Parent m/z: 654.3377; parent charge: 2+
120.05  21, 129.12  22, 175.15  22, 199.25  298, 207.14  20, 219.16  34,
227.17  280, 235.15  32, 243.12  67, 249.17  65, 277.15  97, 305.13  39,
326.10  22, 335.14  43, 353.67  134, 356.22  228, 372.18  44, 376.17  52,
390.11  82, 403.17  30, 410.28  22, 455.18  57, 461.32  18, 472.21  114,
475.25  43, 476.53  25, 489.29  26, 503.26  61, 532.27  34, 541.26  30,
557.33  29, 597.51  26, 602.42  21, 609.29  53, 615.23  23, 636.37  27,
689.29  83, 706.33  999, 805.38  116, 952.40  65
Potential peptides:
- LLEFVPHHC[Carbamidomethyl]R: 99%
Modifications: carbamidomethylation on C9 | Theoretical neutral mass: 1306.6605 Da | Precursor error: +0.3 ppm | Explained intensity: 77% | Measured neutral mass: 1306.661 Da | Order not fixed by the main ion series: none
What each peak is:
120.05  21 = imm F, 129.12  22 = n/a, 175.15  22 = y1, 199.25  298 = a2, 207.14  20 = n/a, 219.16  34 = n/a,
227.17  280 = b2, 235.15  32 = n/a, 243.12  67 = n/a, 249.17  65 = n/a, 277.15  97 = n/a, 305.13  39 = n/a,
326.10  22 = n/a, 335.14  43 = y2, 353.67  134 = y5^2, 356.22  228 = b3, 372.18  44 = n/a, 376.17  52 = n/a,
390.11  82 = n/a, 403.17  30 = y6^2, 410.28  22 = n/a, 455.18  57 = y3-NH3, 461.32  18 = n/a, 472.21  114 = y3,
475.25  43 = a4, 476.53  25 = n/a, 489.29  26 = n/a, 503.26  61 = b4, 532.27  34 = n/a, 541.26  30 = y8^2,
557.33  29 = n/a, 597.51  26 = n/a, 602.42  21 = b5, 609.29  53 = y4, 615.23  23 = n/a, 636.37  27 = n/a,
689.29  83 = y5-NH3, 706.33  999 = y5, 805.38  116 = y6, 952.40  65 = y7

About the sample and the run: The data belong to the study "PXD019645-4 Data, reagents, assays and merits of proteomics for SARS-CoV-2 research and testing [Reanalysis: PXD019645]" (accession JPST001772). The sample was digested using trypsin. The instrument was Orbitrap Fusion Lumos. Fragments were measured at unit resolution, so match them within 0.5 m/z.